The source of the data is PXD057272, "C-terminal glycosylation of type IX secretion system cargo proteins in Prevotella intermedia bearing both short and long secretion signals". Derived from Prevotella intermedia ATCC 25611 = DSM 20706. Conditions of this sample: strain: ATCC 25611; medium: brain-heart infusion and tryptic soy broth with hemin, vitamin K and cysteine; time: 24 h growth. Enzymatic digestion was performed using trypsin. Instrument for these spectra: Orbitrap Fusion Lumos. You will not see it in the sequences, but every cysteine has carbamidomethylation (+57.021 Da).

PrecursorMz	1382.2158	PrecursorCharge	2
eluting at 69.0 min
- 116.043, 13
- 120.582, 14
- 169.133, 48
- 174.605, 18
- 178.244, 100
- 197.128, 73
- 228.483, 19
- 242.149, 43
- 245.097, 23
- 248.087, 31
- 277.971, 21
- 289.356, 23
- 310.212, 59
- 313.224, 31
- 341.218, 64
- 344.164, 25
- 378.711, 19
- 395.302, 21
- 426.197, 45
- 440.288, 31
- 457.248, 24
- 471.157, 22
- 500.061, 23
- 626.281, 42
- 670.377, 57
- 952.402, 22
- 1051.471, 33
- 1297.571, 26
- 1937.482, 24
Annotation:
ion	m/z
y2	248.087
y6	670.377
b3	242.149
b4	341.218
b5	440.288
a4	313.224
internal PVL	310.212
internal PAEQ	426.197
internal PEGENV	626.281
Top candidate: AGLVVPAEQPEGENVLM(ox)LVMPVLLND, 45%; alternatively AGLVVPAEQPEGENVLMLVM(ox)PVLLND, 10%
Same sequence; the site is what is uncertain.
Observed mass: 2762.417 Da